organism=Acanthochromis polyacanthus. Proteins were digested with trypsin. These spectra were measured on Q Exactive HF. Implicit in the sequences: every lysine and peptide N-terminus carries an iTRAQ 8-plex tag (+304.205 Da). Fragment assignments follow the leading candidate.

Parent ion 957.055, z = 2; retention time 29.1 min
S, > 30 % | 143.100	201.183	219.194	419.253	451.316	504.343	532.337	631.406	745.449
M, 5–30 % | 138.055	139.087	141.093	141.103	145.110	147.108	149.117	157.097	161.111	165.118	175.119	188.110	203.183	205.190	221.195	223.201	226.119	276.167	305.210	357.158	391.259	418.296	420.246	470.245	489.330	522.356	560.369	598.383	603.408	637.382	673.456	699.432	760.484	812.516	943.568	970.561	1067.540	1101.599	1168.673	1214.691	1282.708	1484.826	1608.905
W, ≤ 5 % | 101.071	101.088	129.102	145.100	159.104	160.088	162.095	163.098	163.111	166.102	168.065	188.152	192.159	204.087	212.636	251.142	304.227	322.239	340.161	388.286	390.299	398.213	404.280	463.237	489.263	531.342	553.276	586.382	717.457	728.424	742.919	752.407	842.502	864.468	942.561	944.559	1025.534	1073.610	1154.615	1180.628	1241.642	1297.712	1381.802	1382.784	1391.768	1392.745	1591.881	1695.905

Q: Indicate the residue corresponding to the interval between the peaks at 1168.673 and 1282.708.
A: A gap of 114.035 fits asparagine (N), residue mass 114.043.

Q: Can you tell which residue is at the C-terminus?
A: K (lysine).

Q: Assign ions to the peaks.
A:
- b1, 419.253
- b4, 745.449
- b2, 532.337
- y1, 451.316
- b3, 631.406
- a2, 504.343
- y3, 699.432
- cleaved tag, 305.210
- y7, 1168.673
- y2, 598.383
- int. PQ, 226.119
- b7, 1101.599
- b6, 970.561
- y8, 1282.708
- y4, 812.516
- int. PQM, 357.158
- y5, 943.568
- a3, 603.408
- int. PQMI, 470.245
- b8, 1214.691
- a1, 391.259
- a4, 717.457
- b4-NH3, 728.424
- a6, 942.561
- b9-H2O, 1297.712
- b5, 842.502
- a7, 1073.610
- int. NPQ, 340.161
- imm Q, 101.071

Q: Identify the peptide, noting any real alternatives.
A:
1. NIVNPQMITFK: 99%